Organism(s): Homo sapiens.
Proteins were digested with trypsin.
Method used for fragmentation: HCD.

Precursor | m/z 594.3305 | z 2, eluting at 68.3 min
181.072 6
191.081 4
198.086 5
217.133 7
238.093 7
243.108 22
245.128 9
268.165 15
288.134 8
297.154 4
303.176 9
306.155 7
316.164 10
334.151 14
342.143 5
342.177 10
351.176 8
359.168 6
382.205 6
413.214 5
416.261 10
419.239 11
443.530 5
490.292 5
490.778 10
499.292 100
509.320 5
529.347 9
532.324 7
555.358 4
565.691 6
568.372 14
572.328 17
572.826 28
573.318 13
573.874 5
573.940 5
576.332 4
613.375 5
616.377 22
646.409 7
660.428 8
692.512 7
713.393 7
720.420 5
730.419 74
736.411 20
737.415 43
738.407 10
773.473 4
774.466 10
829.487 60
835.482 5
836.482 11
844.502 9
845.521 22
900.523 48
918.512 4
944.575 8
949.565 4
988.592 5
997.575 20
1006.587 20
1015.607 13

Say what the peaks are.
191.081: b1
268.165: PAV internal
288.134: b2
303.176: y2
359.168: b3
382.205: PAVN internal
416.261: y3
490.292: y9-H2O++
490.778: y9-NH3++
499.292: y9++
529.347: y4
616.377: y5
713.393: y6-NH3
730.419: y6
829.487: y7
900.523: y8
997.575: y9

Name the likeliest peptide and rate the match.
1. [+43.0058]-FPAVNSLIQR 99%

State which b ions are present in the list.
b1, b2 and b3.

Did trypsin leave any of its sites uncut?
No, none.

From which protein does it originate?
Golgi SNAP receptor complex member 1 (GOSR1, O95249), residues 212 to 221.